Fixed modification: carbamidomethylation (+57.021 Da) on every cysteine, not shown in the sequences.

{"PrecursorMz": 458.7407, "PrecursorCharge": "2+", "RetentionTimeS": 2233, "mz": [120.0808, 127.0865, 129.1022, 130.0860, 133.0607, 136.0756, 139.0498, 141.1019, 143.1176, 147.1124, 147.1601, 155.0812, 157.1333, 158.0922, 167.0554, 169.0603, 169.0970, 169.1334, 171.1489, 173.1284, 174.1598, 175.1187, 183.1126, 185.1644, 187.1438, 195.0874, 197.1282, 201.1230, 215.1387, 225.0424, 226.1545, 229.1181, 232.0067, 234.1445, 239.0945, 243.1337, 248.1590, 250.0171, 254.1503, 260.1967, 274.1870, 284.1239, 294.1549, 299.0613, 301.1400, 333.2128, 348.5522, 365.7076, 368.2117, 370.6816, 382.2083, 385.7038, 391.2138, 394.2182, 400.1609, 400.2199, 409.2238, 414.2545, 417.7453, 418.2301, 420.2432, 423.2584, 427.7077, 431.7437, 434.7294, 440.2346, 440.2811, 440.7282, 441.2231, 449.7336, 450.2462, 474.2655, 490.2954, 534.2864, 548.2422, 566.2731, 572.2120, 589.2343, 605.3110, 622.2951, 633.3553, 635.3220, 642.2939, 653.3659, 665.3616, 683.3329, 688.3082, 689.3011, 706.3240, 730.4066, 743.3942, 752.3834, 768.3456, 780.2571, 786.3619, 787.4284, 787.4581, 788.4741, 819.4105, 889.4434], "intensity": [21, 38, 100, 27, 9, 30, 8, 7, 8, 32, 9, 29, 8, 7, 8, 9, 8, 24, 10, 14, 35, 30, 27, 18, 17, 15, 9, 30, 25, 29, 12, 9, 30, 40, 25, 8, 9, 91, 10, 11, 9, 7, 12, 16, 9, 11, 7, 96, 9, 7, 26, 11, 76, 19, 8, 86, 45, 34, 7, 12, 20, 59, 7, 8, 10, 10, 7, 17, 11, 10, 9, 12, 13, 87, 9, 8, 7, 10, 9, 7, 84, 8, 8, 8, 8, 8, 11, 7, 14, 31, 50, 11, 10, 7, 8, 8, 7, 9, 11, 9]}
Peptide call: (ac)-SGPVNSVSK, probability 99%
Modifications: acetylation on the N-terminus
Calculated monoisotopic mass: 915.4662 Da
Error: +0.7 ppm
Matched intensity: 34%
Bonds covered: 8 of 8
Source protein: fructose-bisphosphatase (FBP1, A0A1D8PKW2)
Location: 2-10
Protein's organism: Candida albicans
Measured neutral mass: 915.467 Da
Interpreted peaks: 129.10 [y1-H2O+], 130.09 [y1-NH3+], 147.11 [y1+], 169.06 [b2-H2O+], 234.14 [y2+], 254.15 [int GPV], 284.12 [b3+], 333.21 [y3+], 365.71 [y7++], 385.70 [y8-NH3++], 394.22 [y8++], 400.22 [int VNSV], 420.24 [y4+], 449.73 [parent-H2O++], 534.29 [y5+], 633.36 [y6+], 683.33 [b7+], 730.41 [y7+], 787.43 [y8+]

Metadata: In terms of species, the sample is from Candida albicans. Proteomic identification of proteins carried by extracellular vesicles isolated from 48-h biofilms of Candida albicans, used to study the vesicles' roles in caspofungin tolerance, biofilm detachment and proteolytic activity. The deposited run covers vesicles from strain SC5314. Biofilm EVs (20 µg protein) lysed in SDS with sonication, TCA precipitated, SP3 bead cleanup, DTT/IAA, Trypsin/Lys-C digestion; nanoLC (PepMap C18) coupled to Q Exactive, data-dependent MS/MS, Mascot search against Swiss-Prot Fungi. Sample details: strain: SC5314; material: biofilm-derived extracellular vesicles; medium: RPMI 1640 with HEPES; time: 48 h biofilm growth. The protease used was trypsin. Instrument | Q Exactive HF.